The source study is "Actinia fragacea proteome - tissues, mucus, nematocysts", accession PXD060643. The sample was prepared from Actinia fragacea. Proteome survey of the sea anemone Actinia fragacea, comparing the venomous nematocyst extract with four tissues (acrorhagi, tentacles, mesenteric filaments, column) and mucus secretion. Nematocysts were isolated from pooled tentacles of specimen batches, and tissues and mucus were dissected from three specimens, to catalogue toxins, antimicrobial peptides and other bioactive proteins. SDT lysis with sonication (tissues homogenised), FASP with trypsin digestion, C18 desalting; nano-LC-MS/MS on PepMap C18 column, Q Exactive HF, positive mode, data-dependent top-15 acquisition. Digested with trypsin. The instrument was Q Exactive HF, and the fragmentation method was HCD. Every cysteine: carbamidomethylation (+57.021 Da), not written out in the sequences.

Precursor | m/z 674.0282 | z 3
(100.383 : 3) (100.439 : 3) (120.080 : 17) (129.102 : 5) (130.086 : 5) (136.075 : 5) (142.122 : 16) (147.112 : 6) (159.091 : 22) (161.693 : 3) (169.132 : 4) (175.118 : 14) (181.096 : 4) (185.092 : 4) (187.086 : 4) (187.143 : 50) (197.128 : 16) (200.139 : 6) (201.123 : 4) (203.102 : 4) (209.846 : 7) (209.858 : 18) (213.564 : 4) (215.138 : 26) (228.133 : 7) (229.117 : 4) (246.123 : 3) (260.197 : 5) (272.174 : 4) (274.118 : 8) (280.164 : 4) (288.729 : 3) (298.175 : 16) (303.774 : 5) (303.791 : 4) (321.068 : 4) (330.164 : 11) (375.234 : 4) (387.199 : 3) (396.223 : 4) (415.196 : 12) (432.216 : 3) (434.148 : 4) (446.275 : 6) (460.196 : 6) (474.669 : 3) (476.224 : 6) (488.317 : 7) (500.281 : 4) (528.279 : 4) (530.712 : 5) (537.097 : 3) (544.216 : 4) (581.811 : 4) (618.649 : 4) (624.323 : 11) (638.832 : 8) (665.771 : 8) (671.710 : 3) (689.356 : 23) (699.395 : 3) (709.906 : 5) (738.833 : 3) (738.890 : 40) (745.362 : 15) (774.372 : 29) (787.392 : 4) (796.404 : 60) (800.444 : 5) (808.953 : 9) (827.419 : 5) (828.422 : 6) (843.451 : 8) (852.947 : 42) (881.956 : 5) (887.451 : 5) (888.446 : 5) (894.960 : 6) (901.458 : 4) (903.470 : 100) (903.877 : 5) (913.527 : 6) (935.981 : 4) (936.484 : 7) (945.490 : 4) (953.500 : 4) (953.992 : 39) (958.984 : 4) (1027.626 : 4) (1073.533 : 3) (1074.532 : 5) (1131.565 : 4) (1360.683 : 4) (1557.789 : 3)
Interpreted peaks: 136.075 = immonium Y | 175.118 = y1 | 185.092 = int(TT-H2O) | 187.143 = a2 | 197.128 = b2-H2O | 201.123 = int(VT) | 203.102 = int(TT) | 215.138 = b2 | 229.117 = int(LD) | 298.175 = b3-H2O | 330.164 = int(TLD) | 375.234 = y3 | 488.317 = y4 | 500.281 = y8++ | 581.811 = y9++ | 638.832 = y10++ | 689.356 = y11++ | 738.890 = y12++ | 787.392 = y13-H2O++ | 796.404 = y13++ | 843.451 = y7 | 852.947 = y14++ | 894.960 = y15-NH3++ | 903.470 = y15++ | 953.992 = y16++ | 1360.683 = y11-NH3
Best hit: ITTLDVTNYRPEEISLR
P(correct): 0.99
Modifications: none | Monoisotopic mass: 2019.0637 Da | Error: -0.4 ppm | Explained intensity: 55% | Cleavages seen: 13 of 16 | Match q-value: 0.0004 | Source protein: Heat shock protein homolog (LOC116303828, A0A6P8ISI5) | Position in protein: 8-24 | Precursor neutral mass: 2019.063 Da | Specificity: one end was not made by the enzyme | Order not shown by the fragments: P11-E13, S15-L16